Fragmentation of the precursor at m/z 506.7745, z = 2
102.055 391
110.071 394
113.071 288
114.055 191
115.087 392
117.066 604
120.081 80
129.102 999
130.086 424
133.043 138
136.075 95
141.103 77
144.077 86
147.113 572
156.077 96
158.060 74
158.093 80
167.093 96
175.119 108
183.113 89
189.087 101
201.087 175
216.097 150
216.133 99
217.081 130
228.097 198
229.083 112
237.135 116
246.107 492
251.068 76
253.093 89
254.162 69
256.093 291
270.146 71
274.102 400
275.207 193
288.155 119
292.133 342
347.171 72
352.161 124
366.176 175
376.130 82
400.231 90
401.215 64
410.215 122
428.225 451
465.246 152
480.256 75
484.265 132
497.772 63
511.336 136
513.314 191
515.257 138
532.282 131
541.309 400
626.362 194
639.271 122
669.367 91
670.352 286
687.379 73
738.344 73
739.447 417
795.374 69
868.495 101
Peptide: [Carbamidomethyl]-SEIDHVKK
Estimated confidence: strong, 85%
Could also be: none found
Modifications: carbamidomethylation on the N-terminus
Error: -0.5 ppm
Share of listed intensity explained: 51%
Backbone bonds with an ion: 7 of 7
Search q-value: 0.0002
Observed mass: 1011.534 Da
What each peak is: 147.113: y1, 275.207: y2, 511.336: y4, 626.362: y5, 739.447: y6, 868.495: y7, 274.102: b2, 639.271: b5, 738.344: b6, 129.102: y1-18, 130.086: y1-17, 256.093: b2-18, 117.066: a1, 246.107: a2, 497.772: p-18^2, 352.161: int DHV, 366.176: int IDH, 465.246: int IDHV, 480.256: int DHVK, 102.055: imm. E, 110.071: imm. H

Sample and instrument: The material is from Homo sapiens. The sample: material: skin stratum corneum (tape strip); clinical group: normal skin. The protease here was trypsin. Acquisition: HCD on Q Exactive.